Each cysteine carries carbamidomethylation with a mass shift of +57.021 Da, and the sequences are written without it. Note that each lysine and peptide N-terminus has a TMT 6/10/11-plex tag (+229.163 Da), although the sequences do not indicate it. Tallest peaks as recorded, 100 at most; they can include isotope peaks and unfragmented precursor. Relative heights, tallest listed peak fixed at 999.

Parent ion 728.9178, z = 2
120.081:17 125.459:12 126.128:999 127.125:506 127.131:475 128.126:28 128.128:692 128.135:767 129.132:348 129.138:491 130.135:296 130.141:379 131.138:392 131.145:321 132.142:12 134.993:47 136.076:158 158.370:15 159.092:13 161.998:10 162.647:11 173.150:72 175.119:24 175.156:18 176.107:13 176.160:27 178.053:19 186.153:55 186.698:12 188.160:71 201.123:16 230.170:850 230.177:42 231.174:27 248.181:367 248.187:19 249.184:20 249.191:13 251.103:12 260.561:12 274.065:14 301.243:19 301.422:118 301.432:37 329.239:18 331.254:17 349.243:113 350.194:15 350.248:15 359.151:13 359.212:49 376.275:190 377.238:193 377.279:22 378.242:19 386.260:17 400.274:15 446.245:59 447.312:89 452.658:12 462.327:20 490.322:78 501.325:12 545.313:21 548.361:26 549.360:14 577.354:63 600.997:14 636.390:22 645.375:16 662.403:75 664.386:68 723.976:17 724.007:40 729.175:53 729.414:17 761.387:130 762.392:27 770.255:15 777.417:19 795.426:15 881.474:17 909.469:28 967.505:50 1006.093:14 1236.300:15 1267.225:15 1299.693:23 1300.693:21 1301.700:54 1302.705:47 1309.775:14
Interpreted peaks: 120.081 = immonium F | 126.128 = reporter ion | 127.125 = reporter ion | 127.131 = reporter ion | 128.126 = reporter ion | 128.128 = reporter ion | 128.135 = reporter ion | 129.132 = reporter ion | 129.138 = reporter ion | 130.135 = reporter ion | 130.141 = reporter ion | 131.138 = reporter ion | 131.145 = reporter ion | 132.142 = reporter ion 13C | 230.170 = intact tag | 231.174 = intact tag 13C | 349.243 = a1 | 350.248 = a1 13C | 376.275 = y1 | 377.238 = b1 | 377.279 = y1 13C | 378.242 = b1 13C | 447.312 = y2 | 462.327 = a2 | 490.322 = b2 | 548.361 = y3 | 549.360 = y3 13C | 577.354 = b3 | 636.390 = a4 | 645.375 = y4-17 | 662.403 = y4 | 664.386 = b4 | 777.417 = b5-18 | 795.426 = b5 | 881.474 = a6 | 909.469 = b6 | 967.505 = y7
Best hit: FLSSMNTAK 99%
Modified residues: only the fixed ones
Elemental formula: C59[13C]8H111N13[15N]2O18S
Intensity explained: 79%
Bonds covered: 8 of 8
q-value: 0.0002
Protein: CDK5 regulatory subunit-associated protein 2 (Cdk5rap2, Q8K389)
Position in protein: 1708-1716
Organism: Mus musculus

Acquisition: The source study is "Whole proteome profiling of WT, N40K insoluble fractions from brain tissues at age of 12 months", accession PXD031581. The sample originates from Mus musculus. Insoluble proteome of hippocampus from 12-month-old wild-type and N40K transgenic mice (splicing-related Alzheimer's disease model) was profiled to find protein changes in insoluble fractions. Samples were TMT-multiplexed and fractionated by basic pH reverse-phase chromatography before LC-MS/MS. The sample: run type: fraction series; material: hippocampus; time: 12 months of age; extract: RIPA-insoluble fraction (8 M urea, 2% SDS); tmt mix: wild type and N40K transgenic; fraction: 36. Cleavage enzyme: trypsin. The instrument in this experiment was Q Exactive HF; ions were fragmented by HCD.